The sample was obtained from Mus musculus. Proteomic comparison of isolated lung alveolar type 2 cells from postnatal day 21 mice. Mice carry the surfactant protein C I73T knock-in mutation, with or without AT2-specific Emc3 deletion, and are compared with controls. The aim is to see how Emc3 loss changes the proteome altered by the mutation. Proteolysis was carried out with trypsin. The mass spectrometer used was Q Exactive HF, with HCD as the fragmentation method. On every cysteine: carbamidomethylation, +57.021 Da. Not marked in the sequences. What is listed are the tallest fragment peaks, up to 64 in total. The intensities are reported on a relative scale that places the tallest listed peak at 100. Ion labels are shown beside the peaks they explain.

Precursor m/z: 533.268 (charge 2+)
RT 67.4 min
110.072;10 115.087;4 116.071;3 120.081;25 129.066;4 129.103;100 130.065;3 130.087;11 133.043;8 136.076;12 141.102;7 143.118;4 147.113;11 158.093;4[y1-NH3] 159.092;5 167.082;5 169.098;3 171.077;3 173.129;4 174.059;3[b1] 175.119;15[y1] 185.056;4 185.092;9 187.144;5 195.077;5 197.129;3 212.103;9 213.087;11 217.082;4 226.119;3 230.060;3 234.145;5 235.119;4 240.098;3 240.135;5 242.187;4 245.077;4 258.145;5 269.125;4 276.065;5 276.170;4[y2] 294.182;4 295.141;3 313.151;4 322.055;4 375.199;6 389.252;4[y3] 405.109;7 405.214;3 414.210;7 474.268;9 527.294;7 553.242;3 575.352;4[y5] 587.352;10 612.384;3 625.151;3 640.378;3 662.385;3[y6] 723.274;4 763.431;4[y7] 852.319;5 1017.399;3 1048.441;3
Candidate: [Acetyl]-METSSVLTR
Estimated confidence: probable
Modifications: acetylation on the N-terminus | Formula: C43H76N12O17S | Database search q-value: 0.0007 | Protein match: Cytosolic endo-beta-N-acetylglucosaminidase (Engase, Q8BX80) | Organism: Mus musculus | Residues the ladder does not order: S5-V6